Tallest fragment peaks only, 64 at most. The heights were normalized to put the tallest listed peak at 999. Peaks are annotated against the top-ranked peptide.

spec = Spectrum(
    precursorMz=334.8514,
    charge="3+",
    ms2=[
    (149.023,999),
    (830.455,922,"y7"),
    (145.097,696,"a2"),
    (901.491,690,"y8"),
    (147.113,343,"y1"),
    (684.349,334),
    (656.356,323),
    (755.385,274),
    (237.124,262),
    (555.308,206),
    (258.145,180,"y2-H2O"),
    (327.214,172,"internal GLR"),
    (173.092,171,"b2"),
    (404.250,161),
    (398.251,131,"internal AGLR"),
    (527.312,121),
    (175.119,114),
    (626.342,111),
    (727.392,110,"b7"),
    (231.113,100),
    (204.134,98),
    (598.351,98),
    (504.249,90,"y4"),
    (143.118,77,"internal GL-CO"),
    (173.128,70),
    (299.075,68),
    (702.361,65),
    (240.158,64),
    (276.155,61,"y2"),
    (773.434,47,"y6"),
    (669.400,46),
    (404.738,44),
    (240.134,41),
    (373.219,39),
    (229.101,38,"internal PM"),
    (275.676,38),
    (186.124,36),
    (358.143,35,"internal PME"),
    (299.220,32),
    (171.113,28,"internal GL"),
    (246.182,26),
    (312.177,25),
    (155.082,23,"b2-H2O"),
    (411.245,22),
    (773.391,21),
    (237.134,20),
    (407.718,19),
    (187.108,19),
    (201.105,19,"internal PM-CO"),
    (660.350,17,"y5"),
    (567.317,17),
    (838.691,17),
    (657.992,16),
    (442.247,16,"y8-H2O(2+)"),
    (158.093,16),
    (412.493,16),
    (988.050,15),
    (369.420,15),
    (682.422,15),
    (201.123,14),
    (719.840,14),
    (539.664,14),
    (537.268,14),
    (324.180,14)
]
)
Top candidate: TAGLRPMEK [0.99]
Modifications: none; Elemental formula: C42H75N13O13S; Calculated monoisotopic mass: 1001.5328 Da; Mass error: -0.4 ppm; Intensity explained: 49%; Cleavages seen: 7 of 8; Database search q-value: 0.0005; Source protein: Glycylpeptide N-tetradecanoyltransferase 1 (Nmt1, O70310); Protein positions: 335-343; Species: Mus musculus; Measured neutral mass: 1001.532 Da

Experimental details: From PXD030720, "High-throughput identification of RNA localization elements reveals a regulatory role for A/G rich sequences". Organism of origin: Mus musculus. Sample conditions: material: RNA pull-down eluate from differentiated neuronal cell lysate; extract: desthiobiotinylated RNA affinity purification. The enzyme used for digestion was trypsin. Recorded on Q Exactive HF. Multiply charged fragments may be listed at their singly charged m/z, since the data were charge-deconvoluted.